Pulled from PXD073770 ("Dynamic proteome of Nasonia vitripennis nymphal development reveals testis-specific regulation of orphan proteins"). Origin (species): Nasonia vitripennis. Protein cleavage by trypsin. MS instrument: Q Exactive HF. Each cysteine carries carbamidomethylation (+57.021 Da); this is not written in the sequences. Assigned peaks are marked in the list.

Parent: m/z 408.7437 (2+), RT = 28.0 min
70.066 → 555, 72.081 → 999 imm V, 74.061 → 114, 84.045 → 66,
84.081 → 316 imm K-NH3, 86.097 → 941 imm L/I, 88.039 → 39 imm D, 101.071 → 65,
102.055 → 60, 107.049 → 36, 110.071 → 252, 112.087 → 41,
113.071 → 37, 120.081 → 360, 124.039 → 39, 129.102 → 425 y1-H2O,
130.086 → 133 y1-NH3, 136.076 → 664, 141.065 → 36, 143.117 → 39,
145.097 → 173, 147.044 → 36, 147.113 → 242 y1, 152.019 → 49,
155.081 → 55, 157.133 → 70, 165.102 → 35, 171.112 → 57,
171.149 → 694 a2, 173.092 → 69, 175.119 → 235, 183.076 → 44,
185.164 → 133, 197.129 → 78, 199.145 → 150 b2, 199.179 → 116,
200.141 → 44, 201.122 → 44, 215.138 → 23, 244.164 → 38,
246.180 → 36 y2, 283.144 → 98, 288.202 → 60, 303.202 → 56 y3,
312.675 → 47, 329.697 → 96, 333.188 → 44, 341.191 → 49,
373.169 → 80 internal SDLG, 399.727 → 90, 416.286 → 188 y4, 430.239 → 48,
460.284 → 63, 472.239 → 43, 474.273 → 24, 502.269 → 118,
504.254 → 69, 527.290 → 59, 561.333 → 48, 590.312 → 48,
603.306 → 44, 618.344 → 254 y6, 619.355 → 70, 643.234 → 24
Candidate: VVSDLGVK [high]
Modified residues: none; Elemental formula: C36H65N9O12; Calculated monoisotopic mass: 815.4753 Da; Error: -3.0 ppm; Explained intensity: 49%; Cleavages seen: 5 of 7; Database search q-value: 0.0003; Measured neutral mass: 815.473 Da; Stretches of unproven order: S3-D4